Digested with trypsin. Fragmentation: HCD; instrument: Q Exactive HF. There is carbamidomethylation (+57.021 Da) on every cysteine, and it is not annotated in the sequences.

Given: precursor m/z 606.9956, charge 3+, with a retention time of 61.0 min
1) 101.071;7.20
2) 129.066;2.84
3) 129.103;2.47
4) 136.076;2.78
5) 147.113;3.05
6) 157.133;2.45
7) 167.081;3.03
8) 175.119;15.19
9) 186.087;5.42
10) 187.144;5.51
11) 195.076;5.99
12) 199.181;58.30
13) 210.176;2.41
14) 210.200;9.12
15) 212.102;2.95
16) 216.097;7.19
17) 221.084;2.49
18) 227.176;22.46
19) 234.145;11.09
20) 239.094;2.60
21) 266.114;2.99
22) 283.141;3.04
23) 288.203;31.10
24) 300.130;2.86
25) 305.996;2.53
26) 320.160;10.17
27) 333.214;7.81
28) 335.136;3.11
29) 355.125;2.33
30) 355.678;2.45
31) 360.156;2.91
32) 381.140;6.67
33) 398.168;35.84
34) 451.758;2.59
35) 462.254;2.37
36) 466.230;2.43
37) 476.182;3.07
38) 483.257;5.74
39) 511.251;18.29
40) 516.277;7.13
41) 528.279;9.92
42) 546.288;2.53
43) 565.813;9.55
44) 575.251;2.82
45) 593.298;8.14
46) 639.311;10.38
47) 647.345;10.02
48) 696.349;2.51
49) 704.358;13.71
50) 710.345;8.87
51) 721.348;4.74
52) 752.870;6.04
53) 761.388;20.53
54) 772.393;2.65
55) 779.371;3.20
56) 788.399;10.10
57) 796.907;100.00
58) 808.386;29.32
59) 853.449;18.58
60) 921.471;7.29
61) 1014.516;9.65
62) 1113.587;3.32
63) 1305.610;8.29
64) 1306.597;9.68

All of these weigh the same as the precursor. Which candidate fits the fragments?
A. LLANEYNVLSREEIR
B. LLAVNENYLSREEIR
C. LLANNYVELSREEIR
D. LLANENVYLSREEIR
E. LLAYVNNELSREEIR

Option C: LLANNYVELSREEIR. Ion types: b and y; matched: 9 for A, 8 for B, 11 for C, 9 for D and 9 for E.

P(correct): 99%
Marked peaks: 796.907 (y13²⁺), 199.181 (a2), 288.203 (y2), 227.176 (b2), 761.388 (y12²⁺), 853.449 (y14²⁺), 175.119 (y1), 788.399 (y13-NH3²⁺), 647.345 (y10²⁺), 528.279 (y4-H2O), 1014.516 (y8-NH3), 565.813 (y9²⁺), 516.277 (y8²⁺), 752.870 (y12-NH3²⁺), 186.087 (internal AN), 1113.587 (y9-NH3), 300.130 (internal ANN), 136.076 (immonium Y), 772.393 (y6-NH3), 451.758 (y7²⁺), 546.288 (y4)